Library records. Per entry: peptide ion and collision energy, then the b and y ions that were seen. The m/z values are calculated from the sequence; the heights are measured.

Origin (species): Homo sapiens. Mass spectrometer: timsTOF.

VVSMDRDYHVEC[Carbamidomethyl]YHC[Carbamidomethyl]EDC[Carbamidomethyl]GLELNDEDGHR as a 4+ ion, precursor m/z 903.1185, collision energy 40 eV
<peaks>
542.736 <53> y9^2
613.269 <36> y5
627.789 <100> y11^2
728.296 <42> y6
803.372 <49> b7
842.339 <36> y7
955.423 <32> y8
1098.433 <62> b17^2
1206.959 <36> b19^2
</peaks>

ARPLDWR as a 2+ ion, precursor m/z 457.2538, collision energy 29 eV
<peaks>
361.198 <51> y2
438.282 <23> b4
476.225 <8> y3
553.309 <100> b5
589.309 <32> y4
686.362 <52> y5
739.389 <31> b6
</peaks>

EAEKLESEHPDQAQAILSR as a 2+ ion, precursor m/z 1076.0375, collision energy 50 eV
<peaks>
687.415 <55> y6
700.351 <43> b6
886.510 <36> y8
916.426 <100> b8
1053.485 <73> b9
1098.590 <77> y10
1393.623 <76> b12
</peaks>

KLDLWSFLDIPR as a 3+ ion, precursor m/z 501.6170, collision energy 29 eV
<peaks>
272.172 <28> y2
385.256 <72> y3
470.297 <66> b4
500.283 <46> y4
613.367 <100> y5
743.409 <33> b6
760.435 <25> y6
847.467 <32> y7
890.477 <34> b7
</peaks>

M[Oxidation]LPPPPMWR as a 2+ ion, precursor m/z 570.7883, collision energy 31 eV
<peaks>
358.180 <6> b3
455.232 <43> b4
589.292 <26> y4
686.344 <72> y5
783.397 <40> y6
880.450 <100> y7
966.458 <28> b8
993.534 <32> y8
</peaks>

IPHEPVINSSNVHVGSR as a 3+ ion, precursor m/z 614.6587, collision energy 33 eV
<peaks>
319.172 <50> y3
348.203 <37> b3
418.241 <15> y4
428.225 <52> y8^2
477.246 <28> b4
494.267 <28> b9^2
555.300 <83> y5
574.298 <4> b5
585.305 <33> y11^2
634.839 <39> y12^2
654.368 <21> y6
673.367 <28> b6
683.365 <100> y13^2
712.868 <49> b13^2
747.887 <44> y14^2
768.411 <50> y7
786.451 <10> b7
816.416 <31> y15^2
855.443 <24> y8
864.942 <46> y16^2
942.475 <38> y9
1056.518 <11> y10
1169.602 <20> y11
1365.723 <15> y13
</peaks>

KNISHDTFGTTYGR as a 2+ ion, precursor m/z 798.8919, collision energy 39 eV
<peaks>
356.229 <71> b3
443.261 <87> b4
496.251 <100> y4
580.320 <62> b5
597.299 <72> y5
654.321 <94> y6
695.347 <35> b6
796.395 <77> b7
801.389 <86> y7
902.437 <56> y8
1017.464 <67> y9
1154.522 <12> y10
1241.555 <45> y11
</peaks>

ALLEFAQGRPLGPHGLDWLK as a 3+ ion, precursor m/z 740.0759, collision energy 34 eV
<peaks>
298.213 <61> b3
427.255 <7> b4
446.276 <60> y3
493.775 <51> b9^2
561.303 <46> y4
627.354 <90> b12^2
645.361 <50> b6
694.893 <29> y12^2
723.404 <55> y13^2
731.409 <42> y6
787.434 <70> y14^2
822.952 <100> y15^2
896.486 <45> y16^2
961.008 <65> y17^2
965.520 <19> y8
986.542 <30> b9
1017.550 <60> y18^2
1036.557 <36> b19^2
</peaks>